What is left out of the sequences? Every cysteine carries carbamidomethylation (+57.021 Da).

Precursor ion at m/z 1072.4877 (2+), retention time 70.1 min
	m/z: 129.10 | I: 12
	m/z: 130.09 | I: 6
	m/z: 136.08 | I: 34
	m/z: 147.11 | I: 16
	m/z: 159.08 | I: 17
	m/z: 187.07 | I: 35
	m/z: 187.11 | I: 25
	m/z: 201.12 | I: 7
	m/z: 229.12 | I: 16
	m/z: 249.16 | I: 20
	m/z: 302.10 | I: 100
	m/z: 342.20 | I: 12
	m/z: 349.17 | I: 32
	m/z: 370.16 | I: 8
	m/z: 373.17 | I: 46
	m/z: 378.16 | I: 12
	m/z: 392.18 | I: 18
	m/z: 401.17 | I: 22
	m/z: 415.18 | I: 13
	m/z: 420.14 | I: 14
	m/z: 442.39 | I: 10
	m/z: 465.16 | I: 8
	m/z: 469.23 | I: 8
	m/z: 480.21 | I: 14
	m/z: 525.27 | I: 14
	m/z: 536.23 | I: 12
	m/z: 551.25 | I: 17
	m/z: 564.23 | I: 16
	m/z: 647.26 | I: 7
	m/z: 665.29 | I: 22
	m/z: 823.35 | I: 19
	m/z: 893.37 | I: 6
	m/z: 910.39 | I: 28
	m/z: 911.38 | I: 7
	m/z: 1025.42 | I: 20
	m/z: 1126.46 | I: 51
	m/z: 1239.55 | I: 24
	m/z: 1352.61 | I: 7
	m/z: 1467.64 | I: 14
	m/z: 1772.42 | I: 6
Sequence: GEDVYIDLLTDSGTNAMSDK (very strong, 99%)
Molecular formula: C89H142N22O37S; Monoisotopic mass: 2142.9627 Da; Observed mass: 2142.961 Da; Stretches of unproven order: G1-E2, I6-L8, G13-T14, S18-D19
Ions assigned: b3 = 302.10, y11 = 1126.46, a4 = 373.17, b2 = 187.07, immonium Y = 136.08, y3 = 349.17, y9 = 910.39, y12 = 1239.55, b4 = 401.17, y6 = 665.29, y10 = 1025.42, y8 = 823.35, int(YID) = 392.18, y5 = 551.25, a2 = 159.08, b5 = 564.23, int(ID) = 229.12, y1 = 147.11, y4 = 480.21, int(IDL) = 342.20, y1-H2O = 129.10, a5 = 536.23, int(DVY) = 378.16, int(ID-CO) = 201.12, y1-NH3 = 130.09

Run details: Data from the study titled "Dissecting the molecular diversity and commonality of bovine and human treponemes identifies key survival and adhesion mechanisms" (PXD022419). Sample conditions: material: cell pellet. Enzymatic digestion was performed using trypsin. The spectra were recorded on Q Exactive.